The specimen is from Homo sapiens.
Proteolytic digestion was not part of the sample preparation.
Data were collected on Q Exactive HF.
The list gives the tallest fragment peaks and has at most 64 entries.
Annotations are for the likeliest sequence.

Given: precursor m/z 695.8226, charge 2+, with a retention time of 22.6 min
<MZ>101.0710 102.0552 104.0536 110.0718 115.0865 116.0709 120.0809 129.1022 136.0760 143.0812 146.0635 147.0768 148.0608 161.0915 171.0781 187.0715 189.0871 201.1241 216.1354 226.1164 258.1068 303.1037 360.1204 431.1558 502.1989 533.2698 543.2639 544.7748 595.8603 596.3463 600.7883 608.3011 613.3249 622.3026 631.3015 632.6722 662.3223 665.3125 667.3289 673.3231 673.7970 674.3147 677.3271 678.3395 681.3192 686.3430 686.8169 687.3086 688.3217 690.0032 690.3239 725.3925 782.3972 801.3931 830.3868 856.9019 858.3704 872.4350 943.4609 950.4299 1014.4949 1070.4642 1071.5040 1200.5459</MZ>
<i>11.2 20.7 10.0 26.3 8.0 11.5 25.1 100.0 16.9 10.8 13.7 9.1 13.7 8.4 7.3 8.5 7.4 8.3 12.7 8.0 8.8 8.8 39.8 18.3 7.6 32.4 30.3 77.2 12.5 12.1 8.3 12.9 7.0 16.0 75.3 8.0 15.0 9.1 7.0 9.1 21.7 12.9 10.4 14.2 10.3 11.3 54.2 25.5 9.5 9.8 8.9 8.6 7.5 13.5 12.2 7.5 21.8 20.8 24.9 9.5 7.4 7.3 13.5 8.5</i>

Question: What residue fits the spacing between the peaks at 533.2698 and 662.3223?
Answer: That is a gap of 129.0525, so it matches glutamate (E) (residue mass 129.0426).

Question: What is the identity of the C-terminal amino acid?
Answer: The residue is glutamate (E).

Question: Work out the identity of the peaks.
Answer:
ion	m/z
y1	148.0608
y5	533.2698
y6	662.3223
y11^2+	544.7748
b2	303.1037
b3	360.1204
b4	431.1558
b5	502.1989
b8	858.3704
b10^2+	543.2639
b12^2+	622.3026
y7-17	801.3931
y8-17	872.4350
y9-17	943.4609
y10-17	1014.4949
y11-17	1071.5040
y12-17	1200.5459
y12-17^2+	600.7883
a1	146.0635
a8	830.3868
precursor-18^2+	686.8169
precursor-17^2+	687.3086
int AA-28	115.0865
int AA	143.0812
int EG	187.0715
imm(E)	102.0552
imm(M)	104.0536

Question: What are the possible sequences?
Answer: [Acetyl]-MEGAAAREARGTE
Posterior probability: 0.99

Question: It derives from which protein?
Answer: PDZ domain-containing protein GIPC3 (GIPC3, Q8TF64), residues 1 to 13.

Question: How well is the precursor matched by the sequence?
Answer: From the calculated m/z, 695.8226, an error of 0.0 ppm follows.

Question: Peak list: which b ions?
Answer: b2, b3, b4, b5, b8, b10 and b12.